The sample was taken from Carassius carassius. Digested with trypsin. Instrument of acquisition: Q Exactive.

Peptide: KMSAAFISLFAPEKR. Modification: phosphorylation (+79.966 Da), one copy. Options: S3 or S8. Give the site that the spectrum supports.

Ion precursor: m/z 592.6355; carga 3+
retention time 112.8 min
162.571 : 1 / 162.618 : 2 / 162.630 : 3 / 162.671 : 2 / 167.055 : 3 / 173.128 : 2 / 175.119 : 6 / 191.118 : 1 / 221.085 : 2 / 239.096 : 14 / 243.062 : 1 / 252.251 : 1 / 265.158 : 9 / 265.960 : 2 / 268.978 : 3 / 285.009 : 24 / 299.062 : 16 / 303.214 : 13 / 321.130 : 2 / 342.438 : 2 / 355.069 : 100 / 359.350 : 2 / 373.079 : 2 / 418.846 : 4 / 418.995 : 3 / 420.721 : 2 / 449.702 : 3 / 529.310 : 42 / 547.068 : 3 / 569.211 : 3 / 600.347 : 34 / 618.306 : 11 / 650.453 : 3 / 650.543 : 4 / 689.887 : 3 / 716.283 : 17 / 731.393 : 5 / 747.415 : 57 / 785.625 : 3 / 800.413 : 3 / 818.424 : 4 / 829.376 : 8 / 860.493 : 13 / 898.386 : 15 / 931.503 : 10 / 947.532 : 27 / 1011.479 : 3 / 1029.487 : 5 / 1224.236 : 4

The modification is located at S3, i.e. KMS[Phospho]AAFISLFAPEKR. The modification must be on S3, not on S8, to fit b6 at 716.283, b7 at 829.376 and y8 at 947.532.

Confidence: very high
Identified fragments: 175.119: y1; 265.158: y4 2+; 303.214: y2; 449.702: b8-H2O 2+; 529.310: y4; 569.211: b5; 600.347: y5; 618.306: b6-H3PO4; 716.283: b6; 731.393: b7-H3PO4; 747.415: y6; 818.424: b8-H3PO4; 829.376: b7; 860.493: y7; 898.386: b8-H2O; 931.503: b9-H3PO4; 947.532: y8; 1011.479: b9-H2O; 1029.487: b9